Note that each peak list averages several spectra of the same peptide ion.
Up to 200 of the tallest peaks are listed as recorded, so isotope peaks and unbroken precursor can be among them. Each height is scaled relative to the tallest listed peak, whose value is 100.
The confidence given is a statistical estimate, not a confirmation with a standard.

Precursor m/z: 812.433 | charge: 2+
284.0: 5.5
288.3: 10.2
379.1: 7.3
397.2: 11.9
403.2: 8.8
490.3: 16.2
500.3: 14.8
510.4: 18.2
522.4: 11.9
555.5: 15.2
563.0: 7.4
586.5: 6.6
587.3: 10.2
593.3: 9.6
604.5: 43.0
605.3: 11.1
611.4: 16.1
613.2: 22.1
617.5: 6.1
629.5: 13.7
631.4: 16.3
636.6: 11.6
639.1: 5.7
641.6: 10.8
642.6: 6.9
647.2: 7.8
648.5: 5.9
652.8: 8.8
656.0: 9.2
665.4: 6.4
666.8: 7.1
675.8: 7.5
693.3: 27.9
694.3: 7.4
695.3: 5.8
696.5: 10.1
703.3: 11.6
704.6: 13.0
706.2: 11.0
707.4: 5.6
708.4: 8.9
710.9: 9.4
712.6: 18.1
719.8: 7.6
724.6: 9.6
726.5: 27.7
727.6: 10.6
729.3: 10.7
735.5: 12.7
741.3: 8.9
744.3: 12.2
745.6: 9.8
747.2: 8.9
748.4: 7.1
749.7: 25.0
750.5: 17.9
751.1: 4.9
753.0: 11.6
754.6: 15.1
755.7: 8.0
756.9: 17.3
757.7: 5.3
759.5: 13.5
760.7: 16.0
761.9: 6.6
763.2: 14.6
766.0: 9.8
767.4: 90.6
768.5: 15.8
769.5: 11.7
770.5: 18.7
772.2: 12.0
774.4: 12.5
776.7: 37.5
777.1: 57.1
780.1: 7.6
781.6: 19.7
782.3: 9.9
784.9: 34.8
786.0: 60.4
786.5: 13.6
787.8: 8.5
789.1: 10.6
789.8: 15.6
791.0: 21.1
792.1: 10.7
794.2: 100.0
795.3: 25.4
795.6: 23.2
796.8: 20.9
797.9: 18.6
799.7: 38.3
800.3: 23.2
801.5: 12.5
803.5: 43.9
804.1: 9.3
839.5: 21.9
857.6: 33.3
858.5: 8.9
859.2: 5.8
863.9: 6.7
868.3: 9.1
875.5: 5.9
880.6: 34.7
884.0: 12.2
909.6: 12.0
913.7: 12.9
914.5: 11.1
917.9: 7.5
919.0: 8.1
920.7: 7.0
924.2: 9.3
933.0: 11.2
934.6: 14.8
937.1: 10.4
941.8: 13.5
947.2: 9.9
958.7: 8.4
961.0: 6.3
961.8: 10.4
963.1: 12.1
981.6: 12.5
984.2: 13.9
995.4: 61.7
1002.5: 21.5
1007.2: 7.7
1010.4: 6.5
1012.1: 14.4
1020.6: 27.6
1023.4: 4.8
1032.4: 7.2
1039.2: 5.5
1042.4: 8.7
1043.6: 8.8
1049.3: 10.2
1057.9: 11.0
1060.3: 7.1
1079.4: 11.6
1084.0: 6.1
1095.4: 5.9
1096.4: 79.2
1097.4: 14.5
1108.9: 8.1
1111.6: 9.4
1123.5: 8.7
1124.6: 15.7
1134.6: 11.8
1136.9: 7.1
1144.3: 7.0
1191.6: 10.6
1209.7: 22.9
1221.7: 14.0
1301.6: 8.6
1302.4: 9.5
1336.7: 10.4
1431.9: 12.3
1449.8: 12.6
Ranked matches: {"SLTLLTDIYNSDIR": "99%"}
Modifications: none | Source protein: Chromosome transmission fidelity protein 18 (ctf18, Q9USQ1) | Position in protein: 578-591 | Order not shown by the fragments: S1-L2, T3-L4
Interpreted peaks: 767.4 -> y6, 1096.4 -> y9, 995.4 -> y8, 803.5 -> p-H2O++, 604.5 -> y5, 880.6 -> y7, 857.6 -> b8, 726.5 -> b7-H2O, 1020.6 -> b9, 1209.7 -> y10, 839.5 -> b8-H2O, 510.4 -> b5-H2O, 712.6 -> y12++, 490.3 -> y4, 611.4 -> b6-H2O, 768.5 -> y6 13C, 1097.4 -> y9 13C, 1221.7 -> b11, 629.5 -> b6, 1449.8 -> b13, 1134.6 -> b10, 727.6 -> b7-H2O 13C, 1336.7 -> b12, 288.3 -> y2, 858.5 -> b8 13C, 403.2 -> y3, 586.5 -> y5-H2O

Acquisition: The sample analysed here came from Schizosaccharomyces pombe. Fragmentation type: CID. Fragment tolerance: 0.5 m/z.